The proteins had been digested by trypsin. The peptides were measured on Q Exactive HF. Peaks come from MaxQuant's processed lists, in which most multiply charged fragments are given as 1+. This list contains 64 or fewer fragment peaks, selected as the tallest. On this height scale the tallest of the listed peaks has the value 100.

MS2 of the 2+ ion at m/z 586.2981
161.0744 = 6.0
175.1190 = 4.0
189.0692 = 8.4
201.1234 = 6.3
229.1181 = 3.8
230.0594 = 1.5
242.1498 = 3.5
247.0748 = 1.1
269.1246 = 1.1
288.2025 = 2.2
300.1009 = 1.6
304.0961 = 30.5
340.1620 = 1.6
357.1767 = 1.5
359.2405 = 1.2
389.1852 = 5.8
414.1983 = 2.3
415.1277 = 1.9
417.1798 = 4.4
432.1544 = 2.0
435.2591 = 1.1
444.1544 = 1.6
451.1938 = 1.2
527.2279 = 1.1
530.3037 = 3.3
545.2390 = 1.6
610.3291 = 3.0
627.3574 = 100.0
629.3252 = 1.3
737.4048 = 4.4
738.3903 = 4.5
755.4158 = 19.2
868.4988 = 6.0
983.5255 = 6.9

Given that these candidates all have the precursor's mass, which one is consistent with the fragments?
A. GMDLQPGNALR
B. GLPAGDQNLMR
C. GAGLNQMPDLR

Candidate A. The counts of b and y ions that match are 12 for A, 1 for B and 2 for C.

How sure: 99%
Annotation:
175.12	y1
288.20	y2
359.24	y3
530.30	y5
627.36	y6
755.42	y7
868.50	y8
983.53	y9
189.07	b2
304.10	b3
417.18	b4
545.24	b5
610.33	y6-NH3
738.39	y7-NH3
527.23	b5-H2O
161.07	a2
389.19	a4
201.12	internal-DL-CO
229.12	internal-DL
242.15	internal-LQ
247.07	internal-MD
269.12	internal-PGN
340.16	internal-PGNA
357.18	internal-DLQ